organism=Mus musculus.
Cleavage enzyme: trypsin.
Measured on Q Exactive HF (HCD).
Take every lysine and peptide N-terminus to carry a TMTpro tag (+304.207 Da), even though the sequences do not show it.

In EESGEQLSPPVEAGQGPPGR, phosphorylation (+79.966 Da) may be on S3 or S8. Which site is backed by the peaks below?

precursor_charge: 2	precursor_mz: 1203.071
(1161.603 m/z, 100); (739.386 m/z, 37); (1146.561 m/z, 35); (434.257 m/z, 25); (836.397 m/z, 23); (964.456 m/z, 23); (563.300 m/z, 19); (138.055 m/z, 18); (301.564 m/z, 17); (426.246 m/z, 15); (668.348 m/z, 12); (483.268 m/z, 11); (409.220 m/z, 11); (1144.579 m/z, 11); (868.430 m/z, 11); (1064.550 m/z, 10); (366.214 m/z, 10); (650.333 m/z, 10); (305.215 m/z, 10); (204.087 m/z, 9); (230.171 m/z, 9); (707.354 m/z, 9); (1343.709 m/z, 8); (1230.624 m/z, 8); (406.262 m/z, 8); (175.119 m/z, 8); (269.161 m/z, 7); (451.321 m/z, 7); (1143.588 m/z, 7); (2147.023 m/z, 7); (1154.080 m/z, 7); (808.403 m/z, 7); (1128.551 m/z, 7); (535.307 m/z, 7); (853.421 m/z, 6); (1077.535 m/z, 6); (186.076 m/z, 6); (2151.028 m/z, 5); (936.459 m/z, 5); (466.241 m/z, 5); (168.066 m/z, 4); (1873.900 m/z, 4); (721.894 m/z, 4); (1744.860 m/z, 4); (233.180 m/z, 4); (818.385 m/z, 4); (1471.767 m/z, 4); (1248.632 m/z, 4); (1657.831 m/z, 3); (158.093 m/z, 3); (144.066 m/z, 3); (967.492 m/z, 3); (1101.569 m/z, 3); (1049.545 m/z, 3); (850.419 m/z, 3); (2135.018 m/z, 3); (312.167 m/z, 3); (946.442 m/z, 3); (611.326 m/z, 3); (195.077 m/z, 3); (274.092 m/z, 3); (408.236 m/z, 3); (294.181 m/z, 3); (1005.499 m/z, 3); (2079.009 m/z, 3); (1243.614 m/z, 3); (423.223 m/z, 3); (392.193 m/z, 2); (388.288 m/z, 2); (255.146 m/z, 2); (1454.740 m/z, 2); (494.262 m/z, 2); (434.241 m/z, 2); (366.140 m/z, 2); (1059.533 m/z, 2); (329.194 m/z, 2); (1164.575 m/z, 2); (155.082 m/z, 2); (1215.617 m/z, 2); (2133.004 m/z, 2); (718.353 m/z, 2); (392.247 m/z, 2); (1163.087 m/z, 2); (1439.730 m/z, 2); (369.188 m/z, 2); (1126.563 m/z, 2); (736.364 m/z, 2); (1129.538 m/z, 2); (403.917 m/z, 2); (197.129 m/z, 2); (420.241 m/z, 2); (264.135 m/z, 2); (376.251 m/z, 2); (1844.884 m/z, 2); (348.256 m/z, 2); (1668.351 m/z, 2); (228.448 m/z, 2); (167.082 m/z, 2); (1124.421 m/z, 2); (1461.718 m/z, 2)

The site is S8, and the peptide is written EESGEQLS(ph)PPVEAGQGPPGR. The ion evidence from b3 at 650.333, b5 at 836.397 and b6 at 964.456 matches a modified S8 and not a modification on S3.

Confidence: high, 99%
Ion assignments: 1161.603 y12, 739.386 y8, 1146.561 b8-H3PO4, 434.257 b1, 836.397 b5, 964.456 b6, 563.300 b2, 426.246 y4, 668.348 y7, 483.268 y5, 409.220 y4-NH3, 1144.579 y12-NH3, 868.430 y9, 1064.550 y11, 650.333 b3, 305.215 whole tag, 707.354 b4, 1343.709 y14-H3PO4, 1230.624 y13-H3PO4, 406.262 a1, 175.119 y1, 1143.588 y12-H2O, 1154.080 precursor-H3PO4 2+, 808.403 a5, 535.307 a2, 1077.535 b7, 936.459 a6, 466.241 y5-NH3, 1873.900 y19-H3PO4, 1744.860 y18-H3PO4, 818.385 b5-H2O, 1471.767 y15-H3PO4, 1657.831 y17-H3PO4, 158.093 y1-NH3, 967.492 y10, 1049.545 a7, 850.419 y9-H2O, 312.167 y3-NH3, 946.442 b6-H2O, 611.326 y6, 408.236 y4-H2O, 294.181 int PPV, 1243.614 b9-H3PO4, 423.223 int PPVE, 494.262 int PPVEA, 1059.533 b7-H2O, 329.194 y3, 155.082 int GP, 1439.730 b11-H3PO4, 197.129 int PV